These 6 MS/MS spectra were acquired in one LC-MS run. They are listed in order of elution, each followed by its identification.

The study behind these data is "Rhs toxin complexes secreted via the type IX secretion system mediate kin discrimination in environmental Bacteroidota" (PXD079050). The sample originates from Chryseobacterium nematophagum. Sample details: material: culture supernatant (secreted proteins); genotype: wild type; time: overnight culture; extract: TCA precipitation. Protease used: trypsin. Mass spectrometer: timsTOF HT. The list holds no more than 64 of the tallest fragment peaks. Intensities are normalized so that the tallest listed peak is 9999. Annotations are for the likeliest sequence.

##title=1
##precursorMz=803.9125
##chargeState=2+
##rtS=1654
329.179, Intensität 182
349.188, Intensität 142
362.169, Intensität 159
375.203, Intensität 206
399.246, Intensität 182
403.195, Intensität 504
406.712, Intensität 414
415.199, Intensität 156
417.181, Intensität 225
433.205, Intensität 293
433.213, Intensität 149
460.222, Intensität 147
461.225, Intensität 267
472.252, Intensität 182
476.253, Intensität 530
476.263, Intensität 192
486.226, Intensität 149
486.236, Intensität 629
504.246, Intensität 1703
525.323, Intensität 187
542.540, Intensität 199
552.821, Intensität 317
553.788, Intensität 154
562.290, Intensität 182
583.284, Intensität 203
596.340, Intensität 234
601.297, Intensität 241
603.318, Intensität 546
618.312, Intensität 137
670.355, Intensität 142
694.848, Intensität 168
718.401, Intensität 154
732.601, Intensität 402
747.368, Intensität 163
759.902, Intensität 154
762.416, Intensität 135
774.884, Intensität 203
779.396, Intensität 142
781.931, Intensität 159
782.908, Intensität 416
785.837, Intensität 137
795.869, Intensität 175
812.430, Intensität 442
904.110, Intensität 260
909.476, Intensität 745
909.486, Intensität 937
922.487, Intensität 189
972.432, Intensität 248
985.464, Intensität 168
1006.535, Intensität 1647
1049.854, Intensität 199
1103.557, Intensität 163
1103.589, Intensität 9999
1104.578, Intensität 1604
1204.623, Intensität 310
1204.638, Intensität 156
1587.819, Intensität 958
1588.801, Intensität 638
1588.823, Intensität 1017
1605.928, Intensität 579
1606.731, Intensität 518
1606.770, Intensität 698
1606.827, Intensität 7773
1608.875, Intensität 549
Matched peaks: 618.312 -> y6; 812.430 -> y8; 406.712 -> y8++; 909.476 -> y9; 1006.535 -> y10; 1103.589 -> y11; 1204.638 -> y12; 403.195 -> b4; 504.246 -> b5; 601.297 -> b6; 486.236 -> b5-H2O; 583.284 -> b6-H2O; 375.203 -> a4; 476.253 -> a5; 1606.827 -> precursor; 362.169 -> int YTP; 433.205 -> int PAYT
Suggested sequence: APAYTPPPPPPSTGTR (confidence 90%)
PTMs: none
Elemental formula: C73H111N19O22

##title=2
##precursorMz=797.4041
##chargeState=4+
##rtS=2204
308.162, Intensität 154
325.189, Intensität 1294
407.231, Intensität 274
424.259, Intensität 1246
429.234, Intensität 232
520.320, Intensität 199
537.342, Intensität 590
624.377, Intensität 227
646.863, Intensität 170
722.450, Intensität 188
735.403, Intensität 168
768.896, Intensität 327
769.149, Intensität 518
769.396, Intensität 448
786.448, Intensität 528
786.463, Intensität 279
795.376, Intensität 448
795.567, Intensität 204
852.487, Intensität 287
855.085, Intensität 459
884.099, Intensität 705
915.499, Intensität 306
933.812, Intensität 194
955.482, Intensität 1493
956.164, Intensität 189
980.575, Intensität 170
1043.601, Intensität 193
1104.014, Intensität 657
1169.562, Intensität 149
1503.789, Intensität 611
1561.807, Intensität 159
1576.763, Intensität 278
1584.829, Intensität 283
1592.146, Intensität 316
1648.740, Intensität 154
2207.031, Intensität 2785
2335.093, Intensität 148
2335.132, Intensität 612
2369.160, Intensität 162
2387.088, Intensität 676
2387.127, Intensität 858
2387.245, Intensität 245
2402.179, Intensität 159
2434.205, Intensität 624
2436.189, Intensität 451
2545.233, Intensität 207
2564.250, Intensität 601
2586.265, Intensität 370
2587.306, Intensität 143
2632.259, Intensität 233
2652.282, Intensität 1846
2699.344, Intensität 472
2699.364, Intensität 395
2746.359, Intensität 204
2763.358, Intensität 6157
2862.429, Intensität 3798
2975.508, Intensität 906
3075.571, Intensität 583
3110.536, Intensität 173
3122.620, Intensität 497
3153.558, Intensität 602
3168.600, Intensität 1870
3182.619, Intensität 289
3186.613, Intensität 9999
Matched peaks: 786.448 -> y7; 915.499 -> y8; 1043.601 -> y9; 1503.789 -> y13; 2207.031 -> y20; 1104.014 -> y20++; 2335.132 -> y21; 2434.205 -> y22; 855.085 -> y23+++; 884.099 -> y24+++; 2763.358 -> y25; 2862.429 -> y26; 2975.508 -> y27; 768.896 -> y28++++; 325.189 -> b3; 424.259 -> b4; 537.342 -> b5; 624.377 -> b6; 852.487 -> b8; 980.575 -> b9; 2545.233 -> y23-H2O; 2586.265 -> y24-CH4SO; 2632.259 -> y24-H2O; 2699.364 -> y25-CH4SO; 2746.359 -> y25-NH3; 308.162 -> b3-NH3; 407.231 -> b4-NH3; 520.320 -> b5-NH3; 735.403 -> b7-H2O; 3186.613 -> precursor; 429.234 -> int VISE; 769.149 -> y28++++ M+1; 769.396 -> y28++++ M+2
Suggested sequence: NPLVISEVKPGC[Carbamidomethyl]GC[Carbamidomethyl]TAPDFTKEPIM[Oxidation]PGKK (confidence 90%)
PTMs: carbamidomethylation on C12, carbamidomethylation on C14 and oxidation on M25
Elemental formula: C139H228N36O43S3

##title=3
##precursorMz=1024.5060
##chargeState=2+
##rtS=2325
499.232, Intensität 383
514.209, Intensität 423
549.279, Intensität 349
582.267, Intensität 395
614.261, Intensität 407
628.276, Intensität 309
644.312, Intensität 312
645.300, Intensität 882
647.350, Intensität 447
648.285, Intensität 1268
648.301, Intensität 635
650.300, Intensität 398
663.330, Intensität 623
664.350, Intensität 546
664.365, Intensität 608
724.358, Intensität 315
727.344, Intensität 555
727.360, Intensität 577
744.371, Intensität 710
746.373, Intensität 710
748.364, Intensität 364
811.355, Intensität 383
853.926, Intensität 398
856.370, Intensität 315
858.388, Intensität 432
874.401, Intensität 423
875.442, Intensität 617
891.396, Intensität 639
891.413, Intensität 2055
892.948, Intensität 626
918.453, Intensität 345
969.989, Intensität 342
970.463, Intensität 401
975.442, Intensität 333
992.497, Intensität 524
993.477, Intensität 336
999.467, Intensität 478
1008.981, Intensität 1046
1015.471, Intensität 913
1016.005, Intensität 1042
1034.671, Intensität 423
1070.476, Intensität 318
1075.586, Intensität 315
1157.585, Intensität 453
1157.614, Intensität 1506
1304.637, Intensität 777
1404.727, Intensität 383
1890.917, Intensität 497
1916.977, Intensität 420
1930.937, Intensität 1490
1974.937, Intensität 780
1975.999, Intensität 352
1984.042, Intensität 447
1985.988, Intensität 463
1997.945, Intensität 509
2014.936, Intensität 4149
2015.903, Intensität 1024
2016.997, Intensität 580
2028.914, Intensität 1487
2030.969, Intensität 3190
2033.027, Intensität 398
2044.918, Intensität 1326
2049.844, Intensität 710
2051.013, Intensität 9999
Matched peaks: 549.279 -> y5; 663.330 -> y6; 1157.614 -> y11; 1304.637 -> y12; 1916.977 -> y18; 645.300 -> b6; 744.371 -> b7; 891.413 -> b8; 644.312 -> y12-NH3++; 514.209 -> b5-H2O; 628.276 -> b6-NH3; 727.344 -> b7-NH3; 1016.005 -> precursor-NH3++
Suggested sequence: MQNGTLVM[Oxidation]PAINVNDSVTK (confidence 90%)
PTMs: oxidation on M8
Elemental formula: C85H146N24O30S2

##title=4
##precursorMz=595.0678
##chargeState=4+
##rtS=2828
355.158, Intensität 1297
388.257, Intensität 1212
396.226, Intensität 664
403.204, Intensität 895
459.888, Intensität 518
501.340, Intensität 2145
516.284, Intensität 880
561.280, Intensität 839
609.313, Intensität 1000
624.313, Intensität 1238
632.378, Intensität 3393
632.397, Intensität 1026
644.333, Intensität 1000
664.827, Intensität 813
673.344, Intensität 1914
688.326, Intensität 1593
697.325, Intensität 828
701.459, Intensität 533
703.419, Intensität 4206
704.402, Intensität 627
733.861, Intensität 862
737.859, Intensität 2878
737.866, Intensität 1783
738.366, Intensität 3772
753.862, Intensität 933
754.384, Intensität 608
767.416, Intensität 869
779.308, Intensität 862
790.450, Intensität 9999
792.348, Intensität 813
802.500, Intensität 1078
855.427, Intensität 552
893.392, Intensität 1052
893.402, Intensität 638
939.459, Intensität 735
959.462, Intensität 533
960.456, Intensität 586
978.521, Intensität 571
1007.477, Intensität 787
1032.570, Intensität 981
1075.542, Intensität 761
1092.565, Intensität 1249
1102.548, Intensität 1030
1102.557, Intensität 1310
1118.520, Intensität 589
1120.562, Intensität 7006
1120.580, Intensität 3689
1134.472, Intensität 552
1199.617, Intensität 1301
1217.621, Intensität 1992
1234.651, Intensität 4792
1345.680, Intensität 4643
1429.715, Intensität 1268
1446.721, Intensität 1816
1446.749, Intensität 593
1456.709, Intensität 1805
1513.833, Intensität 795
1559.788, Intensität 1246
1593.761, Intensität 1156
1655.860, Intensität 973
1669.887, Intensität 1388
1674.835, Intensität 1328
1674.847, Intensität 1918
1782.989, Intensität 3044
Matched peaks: 388.257 -> y3; 501.340 -> y4; 632.378 -> y5; 703.419 -> y6; 790.450 -> y7; 1032.570 -> y9; 1075.542 -> y18++; 1120.562 -> b9; 1217.621 -> b10; 609.313 -> b10++; 1345.680 -> b11; 673.344 -> b11++; 737.859 -> b12++; 1674.835 -> b14; 1102.557 -> b9-H2O; 1199.617 -> b10-H2O; 664.827 -> b11-NH3++; 1456.709 -> b12-H2O; 1092.565 -> a9; 403.204 -> int ISAM; 738.366 -> b12++ M+1
Suggested sequence: VKIDDREYTPQEISAMILQK (confidence 99%)
PTMs: none
Elemental formula: C104H173N27O34S

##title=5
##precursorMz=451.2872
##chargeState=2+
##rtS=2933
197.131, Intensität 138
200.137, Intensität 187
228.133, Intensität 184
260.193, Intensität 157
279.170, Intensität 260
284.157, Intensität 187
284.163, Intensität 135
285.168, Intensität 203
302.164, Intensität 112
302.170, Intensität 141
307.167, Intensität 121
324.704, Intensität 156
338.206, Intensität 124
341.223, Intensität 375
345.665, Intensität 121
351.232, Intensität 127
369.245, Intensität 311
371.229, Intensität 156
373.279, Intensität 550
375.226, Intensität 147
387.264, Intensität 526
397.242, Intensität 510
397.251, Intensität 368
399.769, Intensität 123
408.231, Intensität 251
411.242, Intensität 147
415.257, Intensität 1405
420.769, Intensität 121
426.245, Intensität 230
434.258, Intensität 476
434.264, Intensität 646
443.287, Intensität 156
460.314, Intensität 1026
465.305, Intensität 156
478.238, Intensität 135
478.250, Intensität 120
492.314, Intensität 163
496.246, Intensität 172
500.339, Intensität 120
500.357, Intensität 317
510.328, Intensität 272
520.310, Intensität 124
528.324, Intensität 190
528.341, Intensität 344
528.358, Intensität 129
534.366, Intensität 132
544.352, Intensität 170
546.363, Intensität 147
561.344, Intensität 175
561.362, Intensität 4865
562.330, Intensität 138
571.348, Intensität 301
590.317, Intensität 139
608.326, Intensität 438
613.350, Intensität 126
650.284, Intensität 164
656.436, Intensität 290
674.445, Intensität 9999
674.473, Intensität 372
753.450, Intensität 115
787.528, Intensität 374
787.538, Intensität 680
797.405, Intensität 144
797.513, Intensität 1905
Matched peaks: 260.193 -> y2; 373.279 -> y3; 460.314 -> y4; 561.362 -> y5; 674.445 -> y6; 787.528 -> y7; 228.133 -> b2; 341.223 -> b3; 443.287 -> y4-NH3; 656.436 -> y6-H2O; 200.137 -> a2; 284.163 -> int ITS-H2O; 302.170 -> int ITS; 415.257 -> int IITS
Suggested sequence: NIITSLLK (confidence 99%)
PTMs: none
Elemental formula: C41H76N10O12

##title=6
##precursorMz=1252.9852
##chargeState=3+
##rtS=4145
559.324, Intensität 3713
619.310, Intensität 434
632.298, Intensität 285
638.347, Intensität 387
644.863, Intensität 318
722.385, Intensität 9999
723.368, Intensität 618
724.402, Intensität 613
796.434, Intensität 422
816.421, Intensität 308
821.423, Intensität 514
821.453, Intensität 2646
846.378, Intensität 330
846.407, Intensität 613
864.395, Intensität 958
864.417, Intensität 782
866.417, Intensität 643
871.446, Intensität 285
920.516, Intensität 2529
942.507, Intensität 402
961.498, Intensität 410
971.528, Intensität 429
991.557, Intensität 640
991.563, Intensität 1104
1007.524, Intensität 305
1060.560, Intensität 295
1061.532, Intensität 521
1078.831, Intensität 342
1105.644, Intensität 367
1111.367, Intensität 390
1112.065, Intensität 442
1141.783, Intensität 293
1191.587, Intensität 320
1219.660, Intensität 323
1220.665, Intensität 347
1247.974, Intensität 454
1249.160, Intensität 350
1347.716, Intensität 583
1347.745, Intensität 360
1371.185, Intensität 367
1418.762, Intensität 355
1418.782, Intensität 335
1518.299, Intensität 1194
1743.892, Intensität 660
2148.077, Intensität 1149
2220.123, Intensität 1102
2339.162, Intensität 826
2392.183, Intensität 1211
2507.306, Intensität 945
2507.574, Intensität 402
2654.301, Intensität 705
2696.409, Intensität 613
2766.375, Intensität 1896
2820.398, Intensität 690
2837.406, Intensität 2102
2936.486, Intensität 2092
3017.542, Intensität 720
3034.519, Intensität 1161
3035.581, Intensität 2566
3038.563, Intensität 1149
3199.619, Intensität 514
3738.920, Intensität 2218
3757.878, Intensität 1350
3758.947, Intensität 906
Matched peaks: 559.324 -> y5; 722.385 -> y6; 821.453 -> y7; 920.516 -> y8; 991.557 -> y9; 1219.660 -> y11; 1347.716 -> y12; 1418.762 -> y13; 2696.409 -> y25; 619.310 -> b5; 864.417 -> b8; 1743.892 -> b16; 3034.519 -> b29; 846.407 -> b8-H2O; 2148.077 -> b20-H2O; 2220.123 -> b21-NH3; 2392.183 -> b23-NH3; 3017.542 -> b29-NH3; 1220.665 -> y11 M+1
Suggested sequence: YVELNSSAPVSILQEIYGTTATAQDIAVVYPSSLR as its M+1 isotope (confidence 90%)
PTMs: none
Elemental formula: C168H267N41O56